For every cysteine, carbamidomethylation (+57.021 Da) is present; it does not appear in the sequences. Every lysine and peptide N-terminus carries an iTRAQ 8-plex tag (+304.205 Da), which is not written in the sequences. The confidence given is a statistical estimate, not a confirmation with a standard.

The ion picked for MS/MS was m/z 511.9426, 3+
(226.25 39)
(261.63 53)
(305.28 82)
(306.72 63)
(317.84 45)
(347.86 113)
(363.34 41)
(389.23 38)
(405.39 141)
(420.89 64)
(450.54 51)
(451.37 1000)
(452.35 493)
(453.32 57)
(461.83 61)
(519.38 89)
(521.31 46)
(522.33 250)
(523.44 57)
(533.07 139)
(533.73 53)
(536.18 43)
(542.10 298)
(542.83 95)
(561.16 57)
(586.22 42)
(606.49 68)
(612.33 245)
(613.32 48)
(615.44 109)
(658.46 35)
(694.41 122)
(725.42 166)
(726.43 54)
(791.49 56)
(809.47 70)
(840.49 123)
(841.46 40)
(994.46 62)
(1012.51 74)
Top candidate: FCLDN[Deamidated]GAK (prob. 95%)
Molecular formula: C53[13C]14H108N16[15N]2O20S
Calculated monoisotopic mass: 1532.8118 Da
Matched intensity: 64%
Bonds covered: 5 of 7
Protein: Phosphoglycerate kinase 1 (Pgk1, P16617)
Position in protein: 49-56
Residues whose order the peaks leave open: F1-C2, N5-G6
Fragment ions:
ion	m/z
y1	451.37
y7++ or b7++	542.10
y2	522.33
b2	612.33
b3	725.42
y5++	405.39
b4	840.49
y4	694.41
y4++	347.86
b6	1012.51
y5	809.47
b4++	420.89
b6-H2O	994.46
y6++	461.83
y2 13C	523.44
y5-H2O	791.49
b3 13C	726.43
b2 13C	613.32
b4 13C	841.46
y1++	226.25

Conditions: Sample source (organism): Rattus rattus. Experimental condition: material: INS-1E insulinoma cells; strain: INS-1E. Proteolytic enzyme: trypsin. The fragmentation method was CID, and the measurements were made on LTQ Orbitrap Velos. Low-resolution MS/MS; allow 0.5 m/z on fragment masses.